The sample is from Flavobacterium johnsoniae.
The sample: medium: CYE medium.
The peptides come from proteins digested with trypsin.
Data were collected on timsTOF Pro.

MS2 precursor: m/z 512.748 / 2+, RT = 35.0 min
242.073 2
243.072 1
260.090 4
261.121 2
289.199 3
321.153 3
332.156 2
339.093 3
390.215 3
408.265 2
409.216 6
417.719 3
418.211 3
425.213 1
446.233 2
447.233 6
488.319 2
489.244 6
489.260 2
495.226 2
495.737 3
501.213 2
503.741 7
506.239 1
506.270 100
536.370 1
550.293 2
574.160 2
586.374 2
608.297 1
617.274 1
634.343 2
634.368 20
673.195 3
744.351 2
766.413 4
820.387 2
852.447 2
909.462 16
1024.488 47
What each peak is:
409.216: y3
506.270: y4
634.368: y5
852.447: y7
909.462: y8
260.090: b3
489.244: y4-NH3
417.719: y7-H2O++
418.211: y7-NH3++
446.233: y8-H2O++
242.073: b3-H2O
501.213: b5-H2O
503.741: parent-H2O++
1024.488: parent
Rank 1: DGSMKPYAR
ID confidence: confident, 99%
Monoisotopic mass: 1023.4808 Da
Intensity explained: 78%
Backbone bonds with an ion: 6 of 8
Protein's organism: Flavobacterium johnsoniae